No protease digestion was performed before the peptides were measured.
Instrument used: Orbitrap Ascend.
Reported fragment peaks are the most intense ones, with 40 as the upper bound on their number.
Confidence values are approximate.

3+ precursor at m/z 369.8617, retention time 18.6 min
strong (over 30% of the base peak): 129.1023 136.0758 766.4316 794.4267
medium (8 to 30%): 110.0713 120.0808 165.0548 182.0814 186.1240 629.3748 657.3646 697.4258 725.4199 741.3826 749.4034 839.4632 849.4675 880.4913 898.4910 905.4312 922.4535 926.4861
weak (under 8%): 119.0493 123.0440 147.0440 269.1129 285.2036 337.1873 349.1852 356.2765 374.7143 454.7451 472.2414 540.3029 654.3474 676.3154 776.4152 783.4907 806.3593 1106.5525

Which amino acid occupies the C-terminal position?
Tyrosine [Y].

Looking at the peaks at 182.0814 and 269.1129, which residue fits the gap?
Subtraction gives 87.0315, which matches the residue mass of serine (S) (87.0320).

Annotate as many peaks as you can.
182.0814 = y1 +Y, 269.1129 = y2 +S, 676.3154 = y5 +RHN, 922.4535 = y7 +VF, 186.1240 = b2 +GK, 725.4199 = b6, 839.4632 = b7 +N, 926.4861 = b8 +S, 806.3593 = y6-NH3, 905.4312 = y7-NH3, 454.7451 = b8-H2O(2+), 697.4258 = a6, 540.3029 = internal VFRH, 110.0713 = imm H, 120.0808 = imm F, 136.0758 = imm Y

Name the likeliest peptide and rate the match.
GKVFRHNSY
Estimated confidence: 99%
Competing matches: none found

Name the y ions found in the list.
y1, y2, y5 and y7.

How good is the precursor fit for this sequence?
Taking 369.8613 as the calculated m/z, the error equals +1.0 ppm.